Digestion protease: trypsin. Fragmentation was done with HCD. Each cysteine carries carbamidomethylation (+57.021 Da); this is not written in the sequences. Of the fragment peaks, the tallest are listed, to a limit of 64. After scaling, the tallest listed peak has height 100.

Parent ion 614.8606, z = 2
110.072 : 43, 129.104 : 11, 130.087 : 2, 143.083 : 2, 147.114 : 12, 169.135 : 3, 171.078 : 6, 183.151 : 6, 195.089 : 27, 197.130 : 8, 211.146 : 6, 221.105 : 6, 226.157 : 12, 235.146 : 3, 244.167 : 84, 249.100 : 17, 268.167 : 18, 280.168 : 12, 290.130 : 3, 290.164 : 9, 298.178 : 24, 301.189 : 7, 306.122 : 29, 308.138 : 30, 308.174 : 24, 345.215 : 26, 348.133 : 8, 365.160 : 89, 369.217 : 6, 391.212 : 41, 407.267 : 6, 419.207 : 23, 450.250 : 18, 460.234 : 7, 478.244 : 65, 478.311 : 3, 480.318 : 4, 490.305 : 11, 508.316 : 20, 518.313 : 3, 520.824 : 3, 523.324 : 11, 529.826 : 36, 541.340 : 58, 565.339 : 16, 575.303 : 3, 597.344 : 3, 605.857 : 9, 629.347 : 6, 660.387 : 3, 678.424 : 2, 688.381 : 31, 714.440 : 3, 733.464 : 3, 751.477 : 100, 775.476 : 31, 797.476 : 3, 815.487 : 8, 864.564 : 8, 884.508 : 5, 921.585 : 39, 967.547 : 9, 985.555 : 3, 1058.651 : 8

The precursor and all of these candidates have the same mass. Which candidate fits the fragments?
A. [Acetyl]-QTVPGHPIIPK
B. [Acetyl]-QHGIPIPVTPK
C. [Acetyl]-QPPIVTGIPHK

B, that is, [Acetyl]-QHGIPIPVTPK.

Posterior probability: 99%
Annotation: 110.072 imm. H, 129.104 y1-H2O, 130.087 y1-NH3, 143.083 a1, 147.114 y1, 169.135 internal PV-CO, 171.078 b1, 183.151 internal IP-CO, 195.089 internal HG, 197.130 internal PV, 211.146 internal IP, 226.157 y2-H2O, 244.167 y2, 268.167 internal GIP, 280.168 internal PVT-H2O, 290.130 b2-H2O, 298.178 internal PVT, 308.138 b2, 308.174 internal HGI, 345.215 y3, 348.133 b3-NH3, 365.160 b3, 407.267 internal PIPV, 450.250 a4, 460.234 b4-H2O, 478.244 b4, 508.316 internal PIPVT, 520.824 y10-H2O^2, 523.324 y5-H2O, 529.826 y10^2, 541.340 y5, 575.303 b5, 605.857 precursor-H2O^2, 660.387 a6, 688.381 b6, 733.464 y7-H2O, 751.477 y7, 864.564 y8, 884.508 b8, 921.585 y9, 967.547 b9-H2O, 985.555 b9, 1058.651 y10